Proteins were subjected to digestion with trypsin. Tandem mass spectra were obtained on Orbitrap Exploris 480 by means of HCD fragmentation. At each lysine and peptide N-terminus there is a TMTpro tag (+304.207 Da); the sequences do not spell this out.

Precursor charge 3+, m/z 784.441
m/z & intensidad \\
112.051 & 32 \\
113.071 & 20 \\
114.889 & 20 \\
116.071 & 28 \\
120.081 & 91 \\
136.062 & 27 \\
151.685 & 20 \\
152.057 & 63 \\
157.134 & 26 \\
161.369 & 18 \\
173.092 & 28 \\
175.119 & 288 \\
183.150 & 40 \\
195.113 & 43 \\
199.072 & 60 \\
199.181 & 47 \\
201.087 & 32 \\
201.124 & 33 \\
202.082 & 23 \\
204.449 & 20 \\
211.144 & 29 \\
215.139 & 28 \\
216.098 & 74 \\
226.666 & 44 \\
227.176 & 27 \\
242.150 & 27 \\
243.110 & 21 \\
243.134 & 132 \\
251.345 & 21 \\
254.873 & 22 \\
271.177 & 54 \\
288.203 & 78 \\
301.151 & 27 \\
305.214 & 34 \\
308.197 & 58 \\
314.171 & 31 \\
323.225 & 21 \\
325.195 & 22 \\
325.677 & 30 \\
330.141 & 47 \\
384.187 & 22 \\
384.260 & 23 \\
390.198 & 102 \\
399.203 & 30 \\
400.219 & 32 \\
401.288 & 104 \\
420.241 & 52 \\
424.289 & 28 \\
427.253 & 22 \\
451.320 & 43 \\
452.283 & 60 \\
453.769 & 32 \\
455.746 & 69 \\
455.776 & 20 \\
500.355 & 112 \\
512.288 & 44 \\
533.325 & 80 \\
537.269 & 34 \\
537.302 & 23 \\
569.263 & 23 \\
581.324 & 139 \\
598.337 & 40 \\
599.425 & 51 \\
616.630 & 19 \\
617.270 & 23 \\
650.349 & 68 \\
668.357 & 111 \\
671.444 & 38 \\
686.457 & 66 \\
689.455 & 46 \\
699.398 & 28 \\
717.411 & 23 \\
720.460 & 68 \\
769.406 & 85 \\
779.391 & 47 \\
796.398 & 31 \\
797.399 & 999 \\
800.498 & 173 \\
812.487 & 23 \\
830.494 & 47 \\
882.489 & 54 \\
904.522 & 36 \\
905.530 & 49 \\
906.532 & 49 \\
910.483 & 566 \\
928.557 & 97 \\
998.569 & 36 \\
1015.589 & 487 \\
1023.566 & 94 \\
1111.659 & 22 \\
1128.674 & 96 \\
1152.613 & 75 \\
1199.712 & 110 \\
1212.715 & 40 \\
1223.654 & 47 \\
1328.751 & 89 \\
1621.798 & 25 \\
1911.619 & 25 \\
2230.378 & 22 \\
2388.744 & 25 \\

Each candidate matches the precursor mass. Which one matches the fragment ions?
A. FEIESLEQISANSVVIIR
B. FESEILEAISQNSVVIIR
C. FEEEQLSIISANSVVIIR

B
Matched b and y ions stand at 14 for A, 20 for B and 9 for C.

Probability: 99%
Peaks accounted for: 797.399: b4 | 910.483: b5 | 1015.589: y9 | 175.119: y1 | 800.498: y7 | 581.324: b2 | 243.134: EI internal | 500.355: y4 | 668.357: b3 | 1199.712: y11 | 401.288: y3 | 928.557: y8 | 1128.674: y10 | 1023.566: b6 | 120.081: Imm-F | 1328.751: y12 | 769.406: a4 | 288.203: y2 | 1152.613: b7 | 216.098: SQ internal | 650.349: b3-H2O | 686.457: y6 | 452.283: b1 | 882.489: a5 | 271.177: y2-NH3 | 599.425: y5 | 199.181: IL-CO internal | 1223.654: b8 | 779.391: b4-H2O | 330.141: SQN internal | 998.569: y9-NH3 | 305.214: intact tag | 201.124: IS internal | 400.219: AISQ internal | 201.087: EA internal | 314.171: LEA internal | 215.139: EI-CO internal | 173.092: EA-CO internal | 424.289: a1 | 301.151: NSV internal | 227.176: IL internal | 202.082: NS internal | 384.260: y3-NH3 | 427.253: ILEA internal | 243.110: QN internal | 455.776: y8-H2O^2+